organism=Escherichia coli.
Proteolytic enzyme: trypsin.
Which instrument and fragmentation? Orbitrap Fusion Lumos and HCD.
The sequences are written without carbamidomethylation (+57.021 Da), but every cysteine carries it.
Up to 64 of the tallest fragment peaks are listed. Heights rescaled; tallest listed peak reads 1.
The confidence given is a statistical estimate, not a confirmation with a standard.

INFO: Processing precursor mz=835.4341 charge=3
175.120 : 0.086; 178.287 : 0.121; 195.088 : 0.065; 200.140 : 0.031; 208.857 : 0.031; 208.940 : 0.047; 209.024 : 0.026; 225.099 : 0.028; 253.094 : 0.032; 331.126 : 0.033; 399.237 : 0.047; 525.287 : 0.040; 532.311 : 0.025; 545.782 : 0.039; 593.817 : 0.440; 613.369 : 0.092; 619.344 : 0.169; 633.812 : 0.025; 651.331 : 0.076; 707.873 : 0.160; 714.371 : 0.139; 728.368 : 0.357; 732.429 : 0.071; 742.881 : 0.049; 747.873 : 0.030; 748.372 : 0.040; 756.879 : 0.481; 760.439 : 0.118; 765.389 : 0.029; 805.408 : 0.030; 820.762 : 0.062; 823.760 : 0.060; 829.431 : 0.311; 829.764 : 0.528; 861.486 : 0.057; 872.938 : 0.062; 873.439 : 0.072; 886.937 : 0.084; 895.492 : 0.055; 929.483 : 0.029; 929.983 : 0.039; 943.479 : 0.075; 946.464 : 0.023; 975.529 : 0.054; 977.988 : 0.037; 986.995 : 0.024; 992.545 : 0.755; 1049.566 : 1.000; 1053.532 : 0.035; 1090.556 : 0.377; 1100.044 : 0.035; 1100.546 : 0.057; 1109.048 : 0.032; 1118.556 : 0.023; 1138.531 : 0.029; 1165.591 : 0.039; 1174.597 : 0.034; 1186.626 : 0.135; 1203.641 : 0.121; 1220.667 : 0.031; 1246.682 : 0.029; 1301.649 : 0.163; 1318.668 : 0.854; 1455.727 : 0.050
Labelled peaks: 175.120 y1 +R, 532.311 y4 +E(+14.02)TL, 619.344 y5 +S, 732.429 y6 +I, 895.492 y7 +Y, 992.545 y8 +P, 1049.566 y9 +G, 525.287 y9^2+, 1186.626 y10 +H, 593.817 y10^2+, 1301.649 y11 +D, 651.331 y11^2+, 707.873 y12^2+ +L, 765.389 y13^2+ +D, 872.938 y15^2+ +TN, 946.464 y16^2+ +F, 1053.532 y18^2+ +TL, 1174.597 y20^2+ +IE, 399.237 b3 +RIE, 613.369 b5 +TL, 760.439 b6 +F, 861.486 b7 +T, 975.529 b8 +N, 1090.556 b9 +D, 545.782 b9^2+, 1203.641 b10 +L, 1318.668 b11 +D, 1455.727 b12 +H, 728.368 b12^2+, 756.879 b13^2+ +G, 805.408 b14^2+ +P, 886.937 b15^2+ +Y, 943.479 b16^2+ +I, 986.995 b17^2+ +S, 1109.048 b19^2+ +E(+14.02)T, 1165.591 b20^2+ +L, 747.873 b13-H2O^2+, 748.372 b13-NH3^2+, 977.988 b17-H2O^2+, 1100.044 b19-H2O^2+, 1100.546 b19-NH3^2+, 829.431 p-H2O^3+, 829.764 p-NH3^3+, 195.088 HG internal, 225.099 DH-CO internal, 253.094 DH internal, 331.126 TND internal, 873.439 y15^2+ 13C
Putative peptide: RIETLFTNDLDHGPYISE(+14.02)TLR (high)
PTMs: methylation on E18 | Formula: C111H174N30O36 | Calculated monoisotopic mass: 2503.2707 Da | Precursor mass error: +3.9 ppm | Backbone bonds with an ion: 17 of 20 | From protein: DNA-directed RNA polymerase subunit beta (rpoB, P0A8V4) | Organism: Escherichia coli | Precursor neutral mass: 2503.280 Da